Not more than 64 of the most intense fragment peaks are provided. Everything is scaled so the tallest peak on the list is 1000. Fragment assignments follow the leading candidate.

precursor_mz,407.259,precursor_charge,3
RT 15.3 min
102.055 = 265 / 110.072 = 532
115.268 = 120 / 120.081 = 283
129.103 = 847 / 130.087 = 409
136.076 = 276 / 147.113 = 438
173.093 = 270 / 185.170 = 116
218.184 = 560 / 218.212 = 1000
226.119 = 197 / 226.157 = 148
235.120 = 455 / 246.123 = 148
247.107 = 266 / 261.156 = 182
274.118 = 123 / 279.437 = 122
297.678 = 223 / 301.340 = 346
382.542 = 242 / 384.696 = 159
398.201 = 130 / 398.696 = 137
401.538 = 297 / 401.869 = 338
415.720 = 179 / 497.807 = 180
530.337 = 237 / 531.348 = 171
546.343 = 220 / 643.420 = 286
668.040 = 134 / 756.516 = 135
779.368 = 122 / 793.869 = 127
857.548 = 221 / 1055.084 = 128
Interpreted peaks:
  147.11 y1
  530.34 y4
  643.42 y5
  756.52 y6
  857.55 y7
  497.81 y8(2+)
  546.34 y9(2+)
  226.16 b2
  129.10 y1-H2O
  130.09 y1-NH3
  110.07 immonium H
What it could be:
1) KPHTLLQRVK - 0.99
Molecular formula: C55H98N18O13
Calculated mass: 1218.7561 Da
Explained intensity: 34%
Backbone bonds with an ion: 7 of 9
Source protein: GMP synthase [glutamine-hydrolyzing] (Gmps, Q3THK7)
Protein positions: 478-487
Taxon: Mus musculus
Precursor neutral mass: 1218.755 Da

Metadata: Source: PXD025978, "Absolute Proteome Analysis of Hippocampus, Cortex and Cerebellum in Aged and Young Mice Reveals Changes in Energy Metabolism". organism=Mus musculus. The proteins had been digested by trypsin. Peptides were fragmented with HCD and the spectra were recorded on Q Exactive HF.